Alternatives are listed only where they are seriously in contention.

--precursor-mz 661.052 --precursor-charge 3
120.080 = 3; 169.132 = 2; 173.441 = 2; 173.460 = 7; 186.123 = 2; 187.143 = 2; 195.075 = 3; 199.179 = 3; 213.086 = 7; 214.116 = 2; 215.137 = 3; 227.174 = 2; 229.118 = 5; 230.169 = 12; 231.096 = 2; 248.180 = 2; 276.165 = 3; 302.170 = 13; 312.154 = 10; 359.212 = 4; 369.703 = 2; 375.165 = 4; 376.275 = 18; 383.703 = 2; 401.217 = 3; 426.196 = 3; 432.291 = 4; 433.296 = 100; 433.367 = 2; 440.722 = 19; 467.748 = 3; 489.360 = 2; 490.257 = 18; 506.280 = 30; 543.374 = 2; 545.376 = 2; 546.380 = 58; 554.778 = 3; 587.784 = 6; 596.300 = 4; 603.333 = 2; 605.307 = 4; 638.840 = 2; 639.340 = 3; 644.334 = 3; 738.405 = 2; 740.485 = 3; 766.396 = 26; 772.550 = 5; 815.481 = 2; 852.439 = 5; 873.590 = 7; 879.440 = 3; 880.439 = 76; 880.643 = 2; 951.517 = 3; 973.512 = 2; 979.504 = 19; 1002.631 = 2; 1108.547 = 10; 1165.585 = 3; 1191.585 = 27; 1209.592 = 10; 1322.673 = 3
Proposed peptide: (+229.16)-EFPYNVETIILGK(+229.16)
How sure: almost certain
Runners-up: -
Modifications: a TMT 6/10/11-plex tag on the N-terminus and a TMT 6/10/11-plex tag on K13
Elemental formula: C88[13C]8H151N17[15N]2O25
Residues whose order the peaks leave open: none
Peaks accounted for:
120.080  immonium F
187.143  internal TI-CO
199.179  internal II-CO
213.086  internal ET-H2O
215.137  internal TI
227.174  internal II
229.118  internal VE
230.169  whole tag
231.096  internal ET
359.212  b1
375.165  internal PYN
376.275  y1
433.296  y2
506.280  b2
546.380  y3
603.333  b3
738.405  a4
766.396  b4
772.550  y5
852.439  a5
873.590  y6
880.439  b5
951.517  a6
979.504  b6
1002.631  y7
1108.547  b7
1191.585  b8-H2O
1209.592  b8
1322.673  b9

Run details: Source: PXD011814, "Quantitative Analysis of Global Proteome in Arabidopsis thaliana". Material from Arabidopsis thaliana was analysed. The sample: material: seedling. Protein digestion was performed with trypsin. Instrument used: Q Exactive. Fragmentation used: HCD.